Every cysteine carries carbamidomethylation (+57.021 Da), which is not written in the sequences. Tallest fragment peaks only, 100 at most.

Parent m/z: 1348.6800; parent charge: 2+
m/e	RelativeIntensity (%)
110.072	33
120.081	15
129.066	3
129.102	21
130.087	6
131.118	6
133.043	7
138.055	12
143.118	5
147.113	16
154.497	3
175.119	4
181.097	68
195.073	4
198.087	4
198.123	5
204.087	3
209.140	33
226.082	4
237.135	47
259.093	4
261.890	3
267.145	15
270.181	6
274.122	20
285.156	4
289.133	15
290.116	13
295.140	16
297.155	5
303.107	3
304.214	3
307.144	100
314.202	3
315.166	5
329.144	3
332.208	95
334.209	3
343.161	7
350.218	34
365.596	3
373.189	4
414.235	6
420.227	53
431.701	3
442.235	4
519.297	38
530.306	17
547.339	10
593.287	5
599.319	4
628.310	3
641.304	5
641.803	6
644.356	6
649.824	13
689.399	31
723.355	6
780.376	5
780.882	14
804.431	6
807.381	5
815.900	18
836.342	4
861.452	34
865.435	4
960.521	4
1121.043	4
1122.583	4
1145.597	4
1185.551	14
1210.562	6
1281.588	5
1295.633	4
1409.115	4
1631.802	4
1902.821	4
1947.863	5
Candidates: {"HVIPMNPNTDDLFK(carb)AVGDGIVLCK": "90%"}
PTMs: carbamylation on K14
Elemental formula: C118H190N32O36S2
Calculated monoisotopic mass: 2695.3462 Da
Intensity explained: 62%
Backbone bonds with an ion: 10 of 23
Species: Homo sapiens
Neutral mass: 2695.345 Da
Order not fixed by the main ion series: H1-V2, P4-A15, G19-I20
Explained peaks: 147.11 y1; 307.14 y2; 420.23 y3; 519.30 y4; 689.40 y6; 804.43 y7; 861.45 y8; 960.52 y9; 237.14 b2; 350.22 b3; 129.10 y1-H2O; 130.09 y1-NH3; 289.13 y2-H2O; 290.12 y2-NH3; 332.21 b3-H2O; 209.14 a2; 270.18 int GIV; 274.12 int LC; 329.14 int VGDG; 343.16 int AVGD; 373.19 int VLC; 110.07 imm(H); 120.08 imm(F); 133.04 imm(C(cam))

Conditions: The sample is from Homo sapiens. The sample: material: peripheral blood mononuclear cells; treatment: inflammatory stimulation plus dexamethasone; extract: cytoplasmic proteins. Peptides were produced with trypsin as the protease. Fragmentation mode: HCD.